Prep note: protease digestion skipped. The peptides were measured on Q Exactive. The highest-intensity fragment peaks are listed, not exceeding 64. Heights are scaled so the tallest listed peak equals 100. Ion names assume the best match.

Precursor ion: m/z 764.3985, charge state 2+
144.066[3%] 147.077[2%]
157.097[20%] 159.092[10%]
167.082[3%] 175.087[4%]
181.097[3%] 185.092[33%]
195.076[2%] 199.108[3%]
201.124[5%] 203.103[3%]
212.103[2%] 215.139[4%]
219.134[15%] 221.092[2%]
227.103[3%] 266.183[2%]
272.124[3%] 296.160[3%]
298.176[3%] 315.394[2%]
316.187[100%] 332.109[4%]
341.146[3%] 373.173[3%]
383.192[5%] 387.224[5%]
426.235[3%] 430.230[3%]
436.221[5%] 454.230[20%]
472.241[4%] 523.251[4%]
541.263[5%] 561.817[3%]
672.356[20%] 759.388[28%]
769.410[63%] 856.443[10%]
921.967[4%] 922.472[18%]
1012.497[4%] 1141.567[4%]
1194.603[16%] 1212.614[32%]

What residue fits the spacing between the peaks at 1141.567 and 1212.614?
gap=71.047; residue=alanine (A); residue mass=71.037

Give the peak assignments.
316.187 -> y3+, 769.410 -> y8+, 185.092 -> internal-SP, 1212.614 -> b12+, 759.388 -> b7+, 454.230 -> internal-PPTSA, 157.097 -> internal-SP-CO, 672.356 -> b6+, 1194.603 -> b12-H2O+, 219.134 -> y2+, 856.443 -> b8+, 541.263 -> b5-H2O+, 387.224 -> y4+, 383.192 -> internal-SPPT, 201.124 -> y2-H2O+, 1141.567 -> b11+, 332.109 -> internal-DSE, 296.160 -> internal-PPT, 430.230 -> b4+, 298.176 -> y3-H2O+, 167.082 -> internal-SP-H2O, 199.108 -> internal-PT, 181.097 -> internal-PT-H2O

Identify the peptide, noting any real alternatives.
VKDSELSPPTSAPSL
ID confidence: almost certain

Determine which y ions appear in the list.
y2, y3, y4 and y8.

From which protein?
TNFAIP3-interacting protein 1 (Tnip1, Q9WUU8, Mus musculus), residues 67 to 81.